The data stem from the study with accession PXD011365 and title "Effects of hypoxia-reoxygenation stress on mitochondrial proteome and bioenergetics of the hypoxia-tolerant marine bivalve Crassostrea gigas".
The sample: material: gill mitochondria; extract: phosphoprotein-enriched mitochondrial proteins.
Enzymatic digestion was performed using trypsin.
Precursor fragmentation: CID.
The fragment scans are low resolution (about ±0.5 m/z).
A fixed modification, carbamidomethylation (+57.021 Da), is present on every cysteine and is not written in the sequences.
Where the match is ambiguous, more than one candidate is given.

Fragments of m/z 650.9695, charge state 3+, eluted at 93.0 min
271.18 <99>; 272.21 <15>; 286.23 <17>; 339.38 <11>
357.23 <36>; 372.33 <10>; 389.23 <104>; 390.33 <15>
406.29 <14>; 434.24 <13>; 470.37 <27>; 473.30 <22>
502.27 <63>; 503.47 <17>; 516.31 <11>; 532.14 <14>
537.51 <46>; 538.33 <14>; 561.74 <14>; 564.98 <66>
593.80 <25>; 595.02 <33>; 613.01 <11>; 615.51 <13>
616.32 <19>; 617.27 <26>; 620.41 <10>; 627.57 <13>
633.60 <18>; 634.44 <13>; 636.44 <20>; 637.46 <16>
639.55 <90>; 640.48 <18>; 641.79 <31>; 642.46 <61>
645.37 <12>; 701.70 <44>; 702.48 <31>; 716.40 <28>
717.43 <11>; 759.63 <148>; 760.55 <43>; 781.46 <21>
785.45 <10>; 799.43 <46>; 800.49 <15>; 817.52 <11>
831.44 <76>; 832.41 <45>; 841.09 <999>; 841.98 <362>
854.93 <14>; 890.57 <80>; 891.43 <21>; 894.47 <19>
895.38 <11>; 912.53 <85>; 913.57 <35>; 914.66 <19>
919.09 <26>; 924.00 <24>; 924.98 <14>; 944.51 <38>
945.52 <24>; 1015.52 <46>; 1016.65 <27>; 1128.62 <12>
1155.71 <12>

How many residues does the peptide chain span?
Residue count: 18.

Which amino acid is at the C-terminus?
Arginine, symbol R.

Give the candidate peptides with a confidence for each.
NGVYDITDYVSNHPGGSR
P(correct): 0.99

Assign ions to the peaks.
271.18 [b3+]; 473.30 [y5+]; 537.51 [y10++]; 595.02 [y11++]; 701.70 [y13++]; 759.63 [y14++]; 841.09 [y15++]; 890.57 [y16++]; 919.09 [y17++]

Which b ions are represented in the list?
b3.